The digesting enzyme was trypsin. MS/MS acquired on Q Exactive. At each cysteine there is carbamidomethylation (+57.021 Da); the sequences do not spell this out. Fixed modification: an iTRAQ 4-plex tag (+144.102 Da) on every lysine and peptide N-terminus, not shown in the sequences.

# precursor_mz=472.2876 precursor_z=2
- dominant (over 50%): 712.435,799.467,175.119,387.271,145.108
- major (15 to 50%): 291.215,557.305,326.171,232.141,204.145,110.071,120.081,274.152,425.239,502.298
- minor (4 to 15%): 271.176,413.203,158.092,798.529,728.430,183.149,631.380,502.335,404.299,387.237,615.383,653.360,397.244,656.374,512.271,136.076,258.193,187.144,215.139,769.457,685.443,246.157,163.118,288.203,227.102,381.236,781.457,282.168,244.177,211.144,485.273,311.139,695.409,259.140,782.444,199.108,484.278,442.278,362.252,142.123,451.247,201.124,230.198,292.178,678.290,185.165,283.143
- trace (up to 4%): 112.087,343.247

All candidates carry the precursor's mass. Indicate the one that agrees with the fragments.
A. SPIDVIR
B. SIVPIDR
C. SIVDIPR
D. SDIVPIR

Candidate A, SPIDVIR.

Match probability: 99%
Assignments:
* 175.119 = y1
* 288.203 = y2
* 387.271 = y3
* 502.298 = y4
* 615.383 = y5
* 712.435 = y6
* 232.141 = b1
* 442.278 = b3
* 557.305 = b4
* 656.374 = b5
* 769.457 = b6
* 158.092 = y1-NH3
* 271.176 = y2-NH3
* 485.273 = y4-NH3
* 695.409 = y6-NH3
* 204.145 = a1
* 183.149 = PI-CO internal
* 211.144 = PI internal
* 326.171 = PID internal
* 425.239 = PIDV internal
* 112.087 = R-NH3 immonium
* 145.108 = cleaved tag